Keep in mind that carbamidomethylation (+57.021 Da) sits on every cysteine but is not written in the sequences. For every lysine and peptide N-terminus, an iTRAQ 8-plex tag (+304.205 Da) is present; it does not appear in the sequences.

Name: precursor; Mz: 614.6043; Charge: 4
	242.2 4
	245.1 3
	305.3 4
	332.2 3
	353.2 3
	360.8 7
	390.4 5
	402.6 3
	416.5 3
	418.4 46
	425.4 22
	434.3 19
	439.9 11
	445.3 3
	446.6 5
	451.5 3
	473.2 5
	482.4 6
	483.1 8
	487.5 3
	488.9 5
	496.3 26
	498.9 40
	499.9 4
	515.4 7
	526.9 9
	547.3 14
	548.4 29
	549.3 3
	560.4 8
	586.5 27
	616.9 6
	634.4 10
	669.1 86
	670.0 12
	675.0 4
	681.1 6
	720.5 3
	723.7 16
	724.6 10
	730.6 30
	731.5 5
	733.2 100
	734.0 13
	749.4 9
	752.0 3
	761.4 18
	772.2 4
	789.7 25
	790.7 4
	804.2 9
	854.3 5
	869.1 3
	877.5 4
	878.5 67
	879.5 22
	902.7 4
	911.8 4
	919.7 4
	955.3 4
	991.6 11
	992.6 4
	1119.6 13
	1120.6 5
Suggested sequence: ELSDEIQIQVFEKLR
Posterior probability: 99%
Modified residues: only the fixed ones
Elemental formula: C96[13C]14H183N27[15N]2O33
Calculated monoisotopic mass: 2454.3943 Da
Precursor mass error: -2.5 ppm
Matched intensity: 70%
Bonds covered: 12 of 14
Protein: Nuclear pore membrane glycoprotein 210 (Nup210, P11654)
Residues: 1273-1287
Peaks accounted for: 360.8 y3++, 425.4 y4++, 434.3 b1, 439.9 b5++, 496.3 b6++, 498.9 y5++, 526.9 y10+++, 547.3 b2, 548.4 y6++, 560.4 b7++, 616.9 b8++, 634.4 b3, 669.1 y8++, 681.1 b9++, 720.5 y3, 730.6 b10++, 733.2 y9++, 749.4 b4, 789.7 y10++, 804.2 b11++, 854.3 y11++, 878.5 b5, 879.5 b5 iso1, 911.8 y12++, 955.3 y13++, 991.6 b6, 992.6 b6 iso1, 1119.6 b7, 1120.6 b7 iso1

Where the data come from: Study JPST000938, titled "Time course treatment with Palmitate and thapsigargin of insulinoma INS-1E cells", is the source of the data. organism=Rattus rattus. Proteins digested, iTRAQ 8-plex labelled, pooled, fractionated by liquid chromatography (fractions each run separately), analysed by LC-MS/MS on LTQ Orbitrap Velos. Sample conditions: material: INS-1E insulinoma cells; strain: INS-1E. Peptides were generated by digestion with trypsin. Instrument used: LTQ Orbitrap Velos. Fragmentation used: CID. Fragment tolerance: 0.5 m/z.